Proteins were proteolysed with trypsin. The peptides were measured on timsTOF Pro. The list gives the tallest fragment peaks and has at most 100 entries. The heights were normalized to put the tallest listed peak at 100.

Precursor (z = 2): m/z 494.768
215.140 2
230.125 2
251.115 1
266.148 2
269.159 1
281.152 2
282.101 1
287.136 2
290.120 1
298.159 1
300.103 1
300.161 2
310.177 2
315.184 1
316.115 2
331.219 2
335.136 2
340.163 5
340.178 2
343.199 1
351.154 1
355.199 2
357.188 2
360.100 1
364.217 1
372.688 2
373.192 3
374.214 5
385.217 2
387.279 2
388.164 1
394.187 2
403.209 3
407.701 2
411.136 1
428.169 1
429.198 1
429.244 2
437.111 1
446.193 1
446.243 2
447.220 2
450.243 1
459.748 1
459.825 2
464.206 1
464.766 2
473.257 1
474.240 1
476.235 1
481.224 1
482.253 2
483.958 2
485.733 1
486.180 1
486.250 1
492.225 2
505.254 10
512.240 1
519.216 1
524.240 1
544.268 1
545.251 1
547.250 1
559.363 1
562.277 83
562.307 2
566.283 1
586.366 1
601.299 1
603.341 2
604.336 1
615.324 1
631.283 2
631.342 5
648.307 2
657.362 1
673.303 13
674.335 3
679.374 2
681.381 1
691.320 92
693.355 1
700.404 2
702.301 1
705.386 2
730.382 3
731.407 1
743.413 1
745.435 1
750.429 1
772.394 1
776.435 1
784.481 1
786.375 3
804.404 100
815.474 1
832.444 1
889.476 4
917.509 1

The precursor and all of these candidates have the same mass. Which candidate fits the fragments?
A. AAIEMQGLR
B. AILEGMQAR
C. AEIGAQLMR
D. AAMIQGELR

Answer: B

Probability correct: 0.99
Peak identities: 374.214: y3; 505.254: y4; 562.277: y5; 691.320: y6; 804.404: y7; 615.324: b6; 357.188: y3-NH3; 545.251: y5-NH3; 673.303: y6-H2O; 394.187: y7-NH3++; 450.243: y8-H2O++; 486.250: precursor-NH3++; 388.164: int GMQA